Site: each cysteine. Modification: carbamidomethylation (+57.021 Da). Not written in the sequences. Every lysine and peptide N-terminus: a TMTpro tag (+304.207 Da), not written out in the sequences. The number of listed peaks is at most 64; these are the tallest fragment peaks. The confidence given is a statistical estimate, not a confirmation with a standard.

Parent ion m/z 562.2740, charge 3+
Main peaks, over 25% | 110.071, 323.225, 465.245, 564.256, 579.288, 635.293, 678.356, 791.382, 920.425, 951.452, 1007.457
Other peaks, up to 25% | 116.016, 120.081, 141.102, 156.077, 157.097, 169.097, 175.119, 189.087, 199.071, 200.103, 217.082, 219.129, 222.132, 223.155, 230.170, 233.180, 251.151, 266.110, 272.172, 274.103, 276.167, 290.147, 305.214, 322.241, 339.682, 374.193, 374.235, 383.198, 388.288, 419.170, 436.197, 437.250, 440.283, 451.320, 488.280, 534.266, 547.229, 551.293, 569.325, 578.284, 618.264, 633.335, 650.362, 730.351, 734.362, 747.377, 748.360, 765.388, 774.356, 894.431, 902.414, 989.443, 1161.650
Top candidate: CNVSEGVAQCTR (very strong)
Modifications: only the fixed ones; Formula: C60[13C]7H114N20[15N]2O24S2; Theoretical neutral mass: 1683.7993 Da; Mass error: +0.5 ppm; Explained intensity: 75%; Bonds covered: 11 of 11; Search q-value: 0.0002
Interpreted peaks: 157.097 = internal-GV, 175.119 = y1, 189.087 = internal-SE-CO, 199.071 = internal-SE-H2O, 200.103 = internal-AQ, 217.082 = internal-SE, 274.103 = internal-SEG, 276.167 = y2, 305.214 = tag ion, 419.170 = y3-NH3, 436.197 = y3, 437.250 = a1, 465.245 = b1, 547.229 = y4-NH3, 551.293 = a2, 564.256 = y4, 579.288 = b2, 618.264 = y5-NH3, 635.293 = y5, 650.362 = a3, 678.356 = b3, 734.362 = y6, 747.377 = b4-H2O, 748.360 = b4-NH3, 765.388 = b4, 774.356 = y7-NH3, 791.382 = y7, 894.431 = b5, 902.414 = y8-H2O, 920.425 = y8, 951.452 = b6, 989.443 = y9-H2O, 1007.457 = y9

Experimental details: Material from Rattus norvegicus was analysed. Conditions of this sample: material: hippocampus; time: young adult (8 weeks old at start); tmt mix: ethanol gavage and water gavage rats; fraction: 16. Digestion enzyme: trypsin. Instrument used: Q Exactive HF.